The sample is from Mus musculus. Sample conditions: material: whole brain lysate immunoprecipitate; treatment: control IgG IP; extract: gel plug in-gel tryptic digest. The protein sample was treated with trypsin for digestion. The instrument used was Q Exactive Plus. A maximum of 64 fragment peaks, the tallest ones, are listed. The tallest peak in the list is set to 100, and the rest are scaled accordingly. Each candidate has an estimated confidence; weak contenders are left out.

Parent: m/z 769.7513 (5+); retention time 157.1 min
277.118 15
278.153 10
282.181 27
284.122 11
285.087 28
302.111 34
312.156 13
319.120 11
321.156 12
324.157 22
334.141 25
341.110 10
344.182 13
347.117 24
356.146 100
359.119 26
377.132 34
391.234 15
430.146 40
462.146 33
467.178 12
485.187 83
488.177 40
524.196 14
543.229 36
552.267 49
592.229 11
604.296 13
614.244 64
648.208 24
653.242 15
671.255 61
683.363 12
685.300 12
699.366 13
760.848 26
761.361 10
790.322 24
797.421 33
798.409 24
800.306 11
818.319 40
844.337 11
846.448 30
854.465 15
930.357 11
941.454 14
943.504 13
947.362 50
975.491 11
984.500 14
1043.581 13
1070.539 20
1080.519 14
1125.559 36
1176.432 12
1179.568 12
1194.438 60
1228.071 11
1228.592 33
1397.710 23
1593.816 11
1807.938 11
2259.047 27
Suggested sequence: VPPPVFYNKPPEIDITC[Carbamidomethyl]WDADPVPEEEEGFEGGD
How sure: 90%
Elemental formula: C174H246N38O59S | Monoisotopic mass: 3843.7138 Da | Precursor error: +1.6 ppm | Bonds covered: 9 of 33 | Organism: Mus musculus | Observed mass: 3843.720 Da
Assignments:
m/z 377.132: y4
m/z 524.196: y5
m/z 1194.438: y11
m/z 391.234: b4
m/z 683.363: b12++
m/z 1593.816: b14
m/z 797.421: b14++
m/z 1807.938: b16
m/z 984.500: b17++
m/z 1228.071: b21++
m/z 359.119: y4-H2O
m/z 1176.432: y11-H2O
m/z 975.491: b17-H2O++